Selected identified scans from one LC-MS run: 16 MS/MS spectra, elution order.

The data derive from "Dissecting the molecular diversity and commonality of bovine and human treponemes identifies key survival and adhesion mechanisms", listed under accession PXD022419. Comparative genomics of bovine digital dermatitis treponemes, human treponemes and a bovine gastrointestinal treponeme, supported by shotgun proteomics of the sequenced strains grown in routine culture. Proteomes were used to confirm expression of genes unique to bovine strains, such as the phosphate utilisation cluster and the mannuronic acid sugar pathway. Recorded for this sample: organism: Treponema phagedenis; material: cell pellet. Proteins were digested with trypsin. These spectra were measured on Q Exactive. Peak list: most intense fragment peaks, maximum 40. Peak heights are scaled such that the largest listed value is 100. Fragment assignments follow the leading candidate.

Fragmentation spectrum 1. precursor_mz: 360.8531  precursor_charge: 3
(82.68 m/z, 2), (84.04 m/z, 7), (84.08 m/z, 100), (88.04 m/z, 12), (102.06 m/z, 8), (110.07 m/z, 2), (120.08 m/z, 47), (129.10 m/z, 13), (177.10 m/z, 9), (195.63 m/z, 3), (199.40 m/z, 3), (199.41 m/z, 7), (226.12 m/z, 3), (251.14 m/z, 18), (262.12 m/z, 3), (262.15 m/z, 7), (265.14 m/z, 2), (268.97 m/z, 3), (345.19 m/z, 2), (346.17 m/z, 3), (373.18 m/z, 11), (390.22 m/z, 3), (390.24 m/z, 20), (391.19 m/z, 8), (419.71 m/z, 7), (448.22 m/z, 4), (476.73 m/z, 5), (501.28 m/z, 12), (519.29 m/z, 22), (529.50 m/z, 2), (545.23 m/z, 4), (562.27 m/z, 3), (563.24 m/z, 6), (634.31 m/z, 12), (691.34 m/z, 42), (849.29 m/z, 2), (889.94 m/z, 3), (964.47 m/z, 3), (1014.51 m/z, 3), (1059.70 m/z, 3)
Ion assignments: 390.24 [y3+], 195.63 [y3++], 519.29 [y4+], 634.31 [y5+], 691.34 [y6+], 346.17 [y6++], 419.71 [y7++], 448.22 [y8++], 476.73 [y9++], 390.22 [b4+], 562.27 [b6+], 129.10 [y1-H2O+], 501.28 [y4-H2O+], 251.14 [y4-H2O++], 226.12 [b3-NH3+], 373.18 [b4-NH3+], 545.23 [b6-NH3+], 262.12 [GGF internal], 84.04 [imm E-H2O], 84.08 [imm K-NH3], 88.04 [imm D], 102.06 [imm E], 120.08 [imm F]
Sequence: KGGFGDESRK - 99%

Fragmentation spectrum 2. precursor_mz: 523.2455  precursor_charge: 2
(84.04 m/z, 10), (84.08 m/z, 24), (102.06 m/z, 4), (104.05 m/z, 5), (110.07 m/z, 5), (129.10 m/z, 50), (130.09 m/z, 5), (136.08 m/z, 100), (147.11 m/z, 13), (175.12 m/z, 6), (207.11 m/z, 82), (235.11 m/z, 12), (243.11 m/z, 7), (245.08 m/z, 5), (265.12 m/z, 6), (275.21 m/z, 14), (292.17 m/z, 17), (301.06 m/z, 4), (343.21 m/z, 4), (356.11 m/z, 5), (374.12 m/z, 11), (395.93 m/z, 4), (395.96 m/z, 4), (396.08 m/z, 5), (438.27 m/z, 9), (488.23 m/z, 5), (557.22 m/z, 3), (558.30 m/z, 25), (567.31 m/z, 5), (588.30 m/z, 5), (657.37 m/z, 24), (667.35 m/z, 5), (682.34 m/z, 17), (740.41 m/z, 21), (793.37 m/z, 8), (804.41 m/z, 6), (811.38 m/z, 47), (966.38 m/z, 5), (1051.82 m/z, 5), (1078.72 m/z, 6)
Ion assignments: 147.11 [y1+], 275.21 [y2+], 438.27 [y3+], 567.31 [y4+], 682.34 [y5+], 811.38 [y6+], 235.11 [b2+], 129.10 [y1-H2O+], 130.09 [y1-NH3+], 793.37 [y6-H2O+], 207.11 [a2+], 245.08 [ED internal], 292.17 [YK internal], 356.11 [EDE-H2O internal], 374.12 [EDE internal], 84.04 [imm E-H2O], 84.08 [imm K-NH3], 102.06 [imm E], 136.08 [imm Y]
Sequence: AYEDEYKK - 99%
Likely co-fragmented peptide: NQM(ox)VTNPAR, 2+, precursor 523.76. Ions: 175.12 [y1+], 243.11 [b2+], 343.21 [y3+], 558.30 [y5+], 657.37 [y6+], 804.41 [y7+]

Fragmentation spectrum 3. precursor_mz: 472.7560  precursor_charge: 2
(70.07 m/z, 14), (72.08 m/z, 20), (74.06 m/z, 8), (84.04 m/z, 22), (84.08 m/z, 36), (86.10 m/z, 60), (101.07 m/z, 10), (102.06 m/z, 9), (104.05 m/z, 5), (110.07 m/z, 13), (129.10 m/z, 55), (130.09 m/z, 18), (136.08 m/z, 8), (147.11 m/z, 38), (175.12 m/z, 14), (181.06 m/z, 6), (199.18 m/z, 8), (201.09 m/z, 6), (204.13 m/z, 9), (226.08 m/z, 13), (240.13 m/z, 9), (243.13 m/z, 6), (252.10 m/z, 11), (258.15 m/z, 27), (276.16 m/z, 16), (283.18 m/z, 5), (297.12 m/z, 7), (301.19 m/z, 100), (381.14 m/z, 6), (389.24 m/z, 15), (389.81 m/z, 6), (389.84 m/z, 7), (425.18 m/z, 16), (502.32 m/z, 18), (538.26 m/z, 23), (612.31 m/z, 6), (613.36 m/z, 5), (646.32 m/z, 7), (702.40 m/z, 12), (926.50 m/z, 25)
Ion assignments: 147.11 [y1+], 276.16 [y2+], 389.24 [y3+], 502.32 [y4+], 702.40 [y6+], 129.10 [y1-H2O+], 130.09 [y1-NH3+], 258.15 [y2-H2O+], 613.36 [y5-H2O+], 226.08 [b2-NH3+], 297.12 [b3-NH3+], 425.18 [b4-H2O+], 538.26 [b5-H2O+], 101.07 [a1+], 84.04 [imm E-H2O], 84.08 [imm K-NH3], 86.10 [imm L/I], 102.06 [imm E]
Sequence: QNAEIIEK - 99%

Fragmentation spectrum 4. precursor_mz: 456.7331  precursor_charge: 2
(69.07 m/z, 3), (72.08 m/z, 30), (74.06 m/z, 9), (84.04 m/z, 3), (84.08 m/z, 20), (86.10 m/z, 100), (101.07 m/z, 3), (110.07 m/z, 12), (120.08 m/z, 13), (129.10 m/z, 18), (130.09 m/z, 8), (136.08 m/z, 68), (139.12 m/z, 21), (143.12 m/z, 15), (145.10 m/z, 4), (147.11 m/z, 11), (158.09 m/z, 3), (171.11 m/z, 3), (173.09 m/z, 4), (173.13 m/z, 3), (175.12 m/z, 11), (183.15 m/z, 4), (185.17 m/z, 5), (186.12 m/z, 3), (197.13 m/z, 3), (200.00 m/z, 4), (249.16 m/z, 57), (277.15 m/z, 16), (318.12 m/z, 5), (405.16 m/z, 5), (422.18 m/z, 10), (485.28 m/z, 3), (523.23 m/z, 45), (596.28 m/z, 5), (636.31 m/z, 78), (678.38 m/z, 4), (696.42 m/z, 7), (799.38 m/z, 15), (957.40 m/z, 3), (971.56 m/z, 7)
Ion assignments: 175.12 [y1+], 422.18 [y3+], 523.23 [y4+], 636.31 [y5+], 799.38 [y6+], 277.15 [b2+], 158.09 [y1-NH3+], 318.12 [y2-NH3+], 405.16 [y3-NH3+], 249.16 [a2+], 74.06 [imm T], 86.10 [imm L/I], 136.08 [imm Y]
Sequence: LYITSC(cam)R - 99%

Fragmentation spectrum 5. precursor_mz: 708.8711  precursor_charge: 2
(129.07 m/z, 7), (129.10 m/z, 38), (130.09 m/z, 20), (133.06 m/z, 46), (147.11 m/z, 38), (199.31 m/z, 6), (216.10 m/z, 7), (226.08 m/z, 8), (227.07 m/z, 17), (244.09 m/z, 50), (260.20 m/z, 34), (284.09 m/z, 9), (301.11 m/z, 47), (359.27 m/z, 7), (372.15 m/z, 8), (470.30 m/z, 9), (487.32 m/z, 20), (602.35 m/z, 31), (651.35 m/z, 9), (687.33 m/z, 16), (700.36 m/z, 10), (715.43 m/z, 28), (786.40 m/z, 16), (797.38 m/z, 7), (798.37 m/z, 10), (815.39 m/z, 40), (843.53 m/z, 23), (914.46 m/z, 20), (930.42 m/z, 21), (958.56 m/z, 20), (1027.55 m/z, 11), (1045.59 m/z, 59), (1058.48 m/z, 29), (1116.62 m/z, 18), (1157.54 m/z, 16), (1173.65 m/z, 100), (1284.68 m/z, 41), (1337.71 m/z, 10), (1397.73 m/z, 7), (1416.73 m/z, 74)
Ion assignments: 147.11 [y1+], 260.20 [y2+], 359.27 [y3+], 487.32 [y4+], 602.35 [y5+], 715.43 [y6+], 843.53 [y7+], 958.56 [y8+], 1045.59 [y9+], 1116.62 [y10+], 1173.65 [y11+], 651.35 [y12++], 244.09 [b2+], 301.11 [b3+], 372.15 [b4+], 815.39 [b8+], 930.42 [b9+], 1058.48 [b10+], 1157.54 [b11+], 129.10 [y1-H2O+], 130.09 [y1-NH3+], 470.30 [y4-NH3+], 1284.68 [y12-NH3+], 226.08 [b2-H2O+], 227.07 [b2-NH3+], 284.09 [b3-NH3+], 797.38 [b8-H2O+], 798.37 [b8-NH3+], 216.10 [a2+], 700.36 [prec-NH3++], 1416.73 [prec+], 129.07 [GA internal]
Sequence: DQGASDKIDQVLK - 99%

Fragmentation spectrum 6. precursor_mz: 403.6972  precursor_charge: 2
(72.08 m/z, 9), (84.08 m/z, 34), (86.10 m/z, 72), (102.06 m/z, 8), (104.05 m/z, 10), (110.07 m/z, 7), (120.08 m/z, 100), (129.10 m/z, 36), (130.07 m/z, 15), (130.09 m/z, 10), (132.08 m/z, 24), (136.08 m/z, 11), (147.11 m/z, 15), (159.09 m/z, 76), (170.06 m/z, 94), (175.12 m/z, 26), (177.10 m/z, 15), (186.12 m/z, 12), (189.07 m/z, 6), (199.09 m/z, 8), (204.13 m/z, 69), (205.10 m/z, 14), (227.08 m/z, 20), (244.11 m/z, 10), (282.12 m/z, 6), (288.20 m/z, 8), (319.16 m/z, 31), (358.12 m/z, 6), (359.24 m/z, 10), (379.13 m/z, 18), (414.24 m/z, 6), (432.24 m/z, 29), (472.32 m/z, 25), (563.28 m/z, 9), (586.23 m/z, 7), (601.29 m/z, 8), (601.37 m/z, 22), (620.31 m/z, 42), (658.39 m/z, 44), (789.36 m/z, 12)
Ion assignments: 147.11 [y1+], 204.13 [y2+], 319.16 [y3+], 432.24 [y4+], 563.28 [y5+], 620.31 [y6+], 244.11 [b2+], 129.10 [y1-H2O+], 130.09 [y1-NH3+], 186.12 [y2-H2O+], 414.24 [y4-H2O+], 84.08 [imm K-NH3], 86.10 [imm L/I], 104.05 [imm M], 159.09 [imm W]
Sequence: WGMLDGK - 99%

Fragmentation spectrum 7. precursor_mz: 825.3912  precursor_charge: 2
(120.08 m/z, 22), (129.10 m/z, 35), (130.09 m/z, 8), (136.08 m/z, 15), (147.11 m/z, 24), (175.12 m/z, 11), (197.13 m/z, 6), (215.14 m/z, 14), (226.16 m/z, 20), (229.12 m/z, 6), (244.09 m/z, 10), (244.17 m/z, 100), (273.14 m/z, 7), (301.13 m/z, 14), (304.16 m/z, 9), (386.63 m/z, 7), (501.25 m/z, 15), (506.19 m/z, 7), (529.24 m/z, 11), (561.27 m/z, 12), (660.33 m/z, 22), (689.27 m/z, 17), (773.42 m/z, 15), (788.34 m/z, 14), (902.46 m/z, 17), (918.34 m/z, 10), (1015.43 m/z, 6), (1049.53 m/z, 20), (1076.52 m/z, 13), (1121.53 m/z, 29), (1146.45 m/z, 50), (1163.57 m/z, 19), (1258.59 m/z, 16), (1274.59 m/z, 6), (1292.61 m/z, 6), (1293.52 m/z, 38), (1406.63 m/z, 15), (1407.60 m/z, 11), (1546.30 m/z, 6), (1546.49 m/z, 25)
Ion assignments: 147.11 [y1+], 244.17 [y2+], 1121.53 [y9+], 561.27 [y9++], 1258.59 [y10+], 229.12 [b2+], 529.24 [b4+], 689.27 [b5+], 788.34 [b6+], 1146.45 [b9+], 1293.52 [b10+], 129.10 [y1-H2O+], 130.09 [y1-NH3+], 226.16 [y2-H2O+], 501.25 [a4+], 244.09 [NE internal], 273.14 [YH-CO internal], 301.13 [YH internal], 506.19 [NEDF internal], 120.08 [imm F], 136.08 [imm Y]
Sequence: IDYHC(cam)VNEDFLPK - 90%
Likely co-fragmented peptide: EINENFEIVQEER, 2+, precursor 824.90. Ions: 175.12 [y1+], 304.16 [y2+], 660.33 [y5+], 773.42 [y6+], 902.46 [y7+], 1049.53 [y8+], 1163.57 [y9+], 1292.61 [y10+]

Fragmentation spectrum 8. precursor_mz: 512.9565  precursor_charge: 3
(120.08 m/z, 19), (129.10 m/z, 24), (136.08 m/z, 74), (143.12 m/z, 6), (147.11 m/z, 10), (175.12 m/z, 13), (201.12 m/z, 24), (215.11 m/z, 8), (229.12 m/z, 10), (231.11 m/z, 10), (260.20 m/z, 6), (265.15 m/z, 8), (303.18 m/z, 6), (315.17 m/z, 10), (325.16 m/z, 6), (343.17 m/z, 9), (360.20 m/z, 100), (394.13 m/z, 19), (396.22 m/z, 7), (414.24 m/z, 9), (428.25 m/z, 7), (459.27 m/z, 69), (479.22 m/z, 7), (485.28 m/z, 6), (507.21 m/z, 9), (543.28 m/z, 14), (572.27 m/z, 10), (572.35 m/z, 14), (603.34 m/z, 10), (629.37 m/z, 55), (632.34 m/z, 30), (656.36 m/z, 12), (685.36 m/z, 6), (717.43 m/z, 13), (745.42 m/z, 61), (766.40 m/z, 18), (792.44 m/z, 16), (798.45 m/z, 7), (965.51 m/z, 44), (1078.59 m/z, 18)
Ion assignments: 175.12 [y1+], 303.18 [y3+], 360.20 [y4+], 459.27 [y5+], 572.35 [y6+], 629.37 [y7+], 792.44 [y8+], 315.17 [b3+], 428.25 [b4+], 632.34 [b6+], 745.42 [b7+], 965.51 [b9+], 1078.59 [b10+], 215.11 [y2-NH3+], 343.17 [y4-NH3+], 603.34 [y12-NH3++], 717.43 [a7+], 120.08 [imm F], 136.08 [imm Y]
Sequence: KGEIFGLYGLVGAGR - 99%

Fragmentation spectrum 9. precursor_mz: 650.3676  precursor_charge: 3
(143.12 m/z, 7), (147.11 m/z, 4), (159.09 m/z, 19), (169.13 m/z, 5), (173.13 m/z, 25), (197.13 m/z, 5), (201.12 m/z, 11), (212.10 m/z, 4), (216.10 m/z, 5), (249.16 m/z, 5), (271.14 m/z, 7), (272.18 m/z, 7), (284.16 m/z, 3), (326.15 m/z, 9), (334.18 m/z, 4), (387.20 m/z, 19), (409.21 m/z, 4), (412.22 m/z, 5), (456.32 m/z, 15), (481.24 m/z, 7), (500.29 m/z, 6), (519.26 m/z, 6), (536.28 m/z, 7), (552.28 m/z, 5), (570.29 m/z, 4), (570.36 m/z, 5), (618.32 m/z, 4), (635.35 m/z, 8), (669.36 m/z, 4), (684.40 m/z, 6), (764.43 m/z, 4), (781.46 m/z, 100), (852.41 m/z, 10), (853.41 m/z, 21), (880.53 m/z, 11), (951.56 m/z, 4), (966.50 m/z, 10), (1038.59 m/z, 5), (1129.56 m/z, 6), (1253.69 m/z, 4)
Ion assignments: 147.11 [y1+], 456.32 [y4+], 570.36 [y5+], 684.40 [y6+], 781.46 [y7+], 880.53 [y8+], 951.56 [y9+], 1038.59 [y10+], 1253.69 [y12+], 201.12 [b2+], 387.20 [b3+], 500.29 [b4+], 764.43 [y7-NH3+], 173.13 [a2+], 169.13 [PV-CO internal], 197.13 [PV internal], 212.10 [PN internal], 216.10 [SQ internal], 284.16 [PVS internal], 326.15 [PNN internal], 412.22 [PVSQ internal], 536.28 [PNNPI internal], 570.29 [PVSQSA internal], 635.35 [PNNPIV internal], 159.09 [imm W]
Sequence: TVWIPVSQSAVPNNPIVK - 99%

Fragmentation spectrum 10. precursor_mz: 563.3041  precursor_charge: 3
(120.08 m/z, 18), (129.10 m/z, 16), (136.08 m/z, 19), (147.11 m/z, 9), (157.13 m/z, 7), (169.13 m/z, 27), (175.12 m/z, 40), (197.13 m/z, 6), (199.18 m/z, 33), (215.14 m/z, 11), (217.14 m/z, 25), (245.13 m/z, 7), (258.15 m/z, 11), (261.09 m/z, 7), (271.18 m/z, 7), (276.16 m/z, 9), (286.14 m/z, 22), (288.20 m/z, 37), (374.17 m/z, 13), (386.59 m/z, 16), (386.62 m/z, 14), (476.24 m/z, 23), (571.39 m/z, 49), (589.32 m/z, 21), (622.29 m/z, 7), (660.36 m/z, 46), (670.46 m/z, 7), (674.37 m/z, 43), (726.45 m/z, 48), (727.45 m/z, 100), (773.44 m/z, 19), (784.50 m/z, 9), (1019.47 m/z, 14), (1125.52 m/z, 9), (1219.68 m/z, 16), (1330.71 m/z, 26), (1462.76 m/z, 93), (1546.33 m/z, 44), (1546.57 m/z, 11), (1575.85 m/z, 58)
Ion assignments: 147.11 [y1+], 276.16 [y2+], 476.24 [y4+], 589.32 [y5+], 660.36 [y6+], 773.44 [y7+], 245.13 [b2+], 374.17 [b3+], 129.10 [y1-H2O+], 258.15 [y2-H2O+], 217.14 [a2+]
Sequence: LMELVNNTLALAEEK - 99%

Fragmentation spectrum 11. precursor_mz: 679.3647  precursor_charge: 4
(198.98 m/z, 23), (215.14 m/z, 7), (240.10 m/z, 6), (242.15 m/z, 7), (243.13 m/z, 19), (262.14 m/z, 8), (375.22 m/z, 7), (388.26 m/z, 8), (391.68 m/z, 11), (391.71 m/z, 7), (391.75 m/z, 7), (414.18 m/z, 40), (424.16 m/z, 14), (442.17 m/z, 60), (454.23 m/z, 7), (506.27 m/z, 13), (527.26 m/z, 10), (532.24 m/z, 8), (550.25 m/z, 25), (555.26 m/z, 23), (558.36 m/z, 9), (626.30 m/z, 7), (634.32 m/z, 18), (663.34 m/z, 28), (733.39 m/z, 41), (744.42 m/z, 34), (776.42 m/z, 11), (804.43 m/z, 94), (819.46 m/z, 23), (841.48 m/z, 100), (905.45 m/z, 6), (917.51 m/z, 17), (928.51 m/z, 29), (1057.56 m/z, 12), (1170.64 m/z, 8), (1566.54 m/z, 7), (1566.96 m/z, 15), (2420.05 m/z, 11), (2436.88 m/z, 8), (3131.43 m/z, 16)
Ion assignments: 388.26 [y3+], 558.36 [y5+], 744.42 [y7+], 841.48 [y8+], 928.51 [y9+], 1057.56 [y10+], 1170.64 [y11+], 243.13 [b2+], 663.34 [b6+], 776.42 [b7+], 215.14 [a2+], 454.23 [PGEGI internal]
Sequence: IEISGYIEAAQQQILESPGEGIIQK - 90%

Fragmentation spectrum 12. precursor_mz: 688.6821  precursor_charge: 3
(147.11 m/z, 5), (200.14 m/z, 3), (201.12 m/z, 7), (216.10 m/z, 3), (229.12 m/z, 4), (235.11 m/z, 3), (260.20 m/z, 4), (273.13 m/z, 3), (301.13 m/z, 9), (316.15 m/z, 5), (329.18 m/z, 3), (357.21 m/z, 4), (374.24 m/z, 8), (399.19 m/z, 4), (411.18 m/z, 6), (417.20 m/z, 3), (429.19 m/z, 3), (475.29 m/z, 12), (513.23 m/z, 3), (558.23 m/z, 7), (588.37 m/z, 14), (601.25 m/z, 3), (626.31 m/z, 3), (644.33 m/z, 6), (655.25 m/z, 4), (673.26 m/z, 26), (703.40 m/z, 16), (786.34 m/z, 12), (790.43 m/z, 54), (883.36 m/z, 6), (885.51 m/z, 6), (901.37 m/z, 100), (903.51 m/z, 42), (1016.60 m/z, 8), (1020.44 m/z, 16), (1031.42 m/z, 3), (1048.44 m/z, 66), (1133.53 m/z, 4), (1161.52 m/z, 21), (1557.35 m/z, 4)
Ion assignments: 147.11 [y1+], 260.20 [y2+], 374.24 [y3+], 475.29 [y4+], 588.37 [y5+], 703.40 [y6+], 790.43 [y7+], 903.51 [y8+], 1016.60 [y9+], 301.13 [b2+], 429.19 [b3+], 558.23 [b4+], 673.26 [b5+], 786.34 [b6+], 901.37 [b7+], 1048.44 [b8+], 1161.52 [b9+], 357.21 [y3-NH3+], 885.51 [y8-H2O+], 411.18 [b3-H2O+], 655.25 [b5-H2O+], 883.36 [b7-H2O+], 273.13 [a2+], 1020.44 [a8+], 1133.53 [a9+], 201.12 [LS internal], 216.10 [TN internal], 229.12 [DL internal], 316.15 [LSD internal], 329.18 [LTN internal], 417.20 [SDLT internal]
Sequence: HYQEDLDFLLSDLTNLK - 99%

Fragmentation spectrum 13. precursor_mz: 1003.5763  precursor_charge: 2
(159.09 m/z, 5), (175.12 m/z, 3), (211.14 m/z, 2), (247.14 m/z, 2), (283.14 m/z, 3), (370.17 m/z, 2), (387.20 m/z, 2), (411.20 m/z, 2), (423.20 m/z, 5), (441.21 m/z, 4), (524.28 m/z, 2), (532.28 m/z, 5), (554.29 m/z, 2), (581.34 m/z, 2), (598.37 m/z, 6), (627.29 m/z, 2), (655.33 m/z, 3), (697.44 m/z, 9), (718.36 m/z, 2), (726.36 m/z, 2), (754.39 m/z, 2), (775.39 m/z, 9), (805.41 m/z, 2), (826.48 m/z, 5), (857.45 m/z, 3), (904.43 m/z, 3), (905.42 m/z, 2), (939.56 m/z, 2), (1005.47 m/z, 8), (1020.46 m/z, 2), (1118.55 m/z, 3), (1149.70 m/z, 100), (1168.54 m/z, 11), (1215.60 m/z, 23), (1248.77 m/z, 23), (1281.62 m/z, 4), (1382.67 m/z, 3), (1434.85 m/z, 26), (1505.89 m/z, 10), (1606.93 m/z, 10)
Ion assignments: 175.12 [y1+], 598.37 [y5+], 697.44 [y6+], 826.48 [y7+], 939.56 [y8+], 1149.70 [y10+], 1248.77 [y11+], 1434.85 [y12+], 1505.89 [y13+], 1606.93 [y14+], 857.45 [b9+], 581.34 [y5-NH3+], 554.29 [b7-H2O+], 211.14 [PL internal], 159.09 [imm W]
Sequence: ISAGATAWVPLIEVPNLVR - 99%

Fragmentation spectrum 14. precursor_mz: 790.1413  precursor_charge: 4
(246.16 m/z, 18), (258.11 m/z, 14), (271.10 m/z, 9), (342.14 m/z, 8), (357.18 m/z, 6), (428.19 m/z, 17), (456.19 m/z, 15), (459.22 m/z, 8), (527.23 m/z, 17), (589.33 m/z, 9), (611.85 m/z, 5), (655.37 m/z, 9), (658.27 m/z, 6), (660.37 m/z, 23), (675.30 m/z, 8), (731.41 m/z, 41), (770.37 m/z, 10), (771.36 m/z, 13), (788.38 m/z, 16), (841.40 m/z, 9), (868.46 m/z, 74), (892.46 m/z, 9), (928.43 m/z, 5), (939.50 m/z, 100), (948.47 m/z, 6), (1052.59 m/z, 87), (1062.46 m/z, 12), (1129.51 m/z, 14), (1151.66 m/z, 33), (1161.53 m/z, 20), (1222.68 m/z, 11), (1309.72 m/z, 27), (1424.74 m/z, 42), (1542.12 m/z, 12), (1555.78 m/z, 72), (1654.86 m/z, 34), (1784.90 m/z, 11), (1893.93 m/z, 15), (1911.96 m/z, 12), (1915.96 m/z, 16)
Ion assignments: 246.16 [y2+], 589.33 [y5+], 660.37 [y6+], 731.41 [y7+], 868.46 [y8+], 939.50 [y9+], 1052.59 [y10+], 1151.66 [y11+], 1222.68 [y12+], 611.85 [y12++], 1309.72 [y13+], 655.37 [y13++], 1424.74 [y14+], 1555.78 [y15+], 1654.86 [y16+], 892.46 [y17++], 1911.96 [y18+], 675.30 [b6+], 788.38 [b7+], 456.19 [b4-NH3+], 527.23 [b5-NH3+], 658.27 [b6-NH3+], 770.37 [b7-H2O+], 771.36 [b7-NH3+], 841.40 [b8-H2O+], 928.43 [b9-H2O+], 1129.51 [b11-H2O+], 258.11 [QE internal], 357.18 [VQE internal]
Sequence: QTGWAMLASNSVQEVMDSAVIAHAATLEAR - 99%

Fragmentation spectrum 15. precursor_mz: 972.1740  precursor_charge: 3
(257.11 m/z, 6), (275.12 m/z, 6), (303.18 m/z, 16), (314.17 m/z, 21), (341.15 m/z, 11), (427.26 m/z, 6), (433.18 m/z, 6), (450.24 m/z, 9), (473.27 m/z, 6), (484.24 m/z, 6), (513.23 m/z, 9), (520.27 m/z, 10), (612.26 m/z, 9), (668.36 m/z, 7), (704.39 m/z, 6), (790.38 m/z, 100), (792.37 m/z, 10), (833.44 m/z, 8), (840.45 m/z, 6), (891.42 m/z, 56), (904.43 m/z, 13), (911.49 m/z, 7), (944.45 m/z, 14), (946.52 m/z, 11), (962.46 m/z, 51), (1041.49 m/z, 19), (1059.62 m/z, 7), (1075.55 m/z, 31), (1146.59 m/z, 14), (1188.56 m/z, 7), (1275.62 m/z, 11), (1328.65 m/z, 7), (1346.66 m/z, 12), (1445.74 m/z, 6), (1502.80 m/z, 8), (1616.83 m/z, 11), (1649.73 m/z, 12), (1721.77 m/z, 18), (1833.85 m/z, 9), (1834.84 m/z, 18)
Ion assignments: 450.24 [y4+], 790.38 [y8+], 891.42 [y9+], 962.46 [y10+], 1075.55 [y11+], 1146.59 [y12+], 1275.62 [y13+], 1346.66 [y14+], 1445.74 [y15+], 314.17 [b3+], 427.26 [b4+], 944.45 [y10-H2O+], 1328.65 [y14-H2O+], 668.36 [b7-H2O+], 840.45 [b9-H2O+], 911.49 [b10-H2O+], 341.15 [PGGE internal], 513.23 [PGGETA internal]
Sequence: AIEITSAATAEGLQLVAEALATPGGETAMK - 90%

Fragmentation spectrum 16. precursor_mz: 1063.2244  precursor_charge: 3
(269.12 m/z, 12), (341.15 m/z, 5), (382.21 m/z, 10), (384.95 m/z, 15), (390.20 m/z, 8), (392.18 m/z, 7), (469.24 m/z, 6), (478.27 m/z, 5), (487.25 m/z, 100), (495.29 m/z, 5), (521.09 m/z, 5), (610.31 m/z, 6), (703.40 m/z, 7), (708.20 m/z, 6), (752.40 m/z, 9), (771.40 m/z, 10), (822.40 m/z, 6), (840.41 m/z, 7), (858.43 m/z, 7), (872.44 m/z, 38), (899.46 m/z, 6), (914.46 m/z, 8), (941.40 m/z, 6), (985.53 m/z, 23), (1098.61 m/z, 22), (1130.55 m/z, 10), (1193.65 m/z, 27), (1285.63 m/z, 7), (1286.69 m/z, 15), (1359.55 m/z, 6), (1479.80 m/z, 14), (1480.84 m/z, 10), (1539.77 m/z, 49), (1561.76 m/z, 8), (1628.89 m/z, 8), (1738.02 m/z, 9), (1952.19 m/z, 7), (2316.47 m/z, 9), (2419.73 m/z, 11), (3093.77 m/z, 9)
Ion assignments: 390.20 [y3+], 487.25 [y4+], 771.40 [y7+], 872.44 [y8+], 985.53 [y9+], 1098.61 [y10+], 1479.80 [y14+], 858.43 [b8+], 1285.63 [b12+], 1561.76 [b14+], 469.24 [y4-H2O+], 840.41 [b8-H2O+], 269.12 [PGN internal], 341.15 [PNE internal], 382.21 [PGNL internal], 495.29 [PGNLL internal]
Sequence: TINTAIDEIANEIYFPGNLLITGNIPNEK - 90%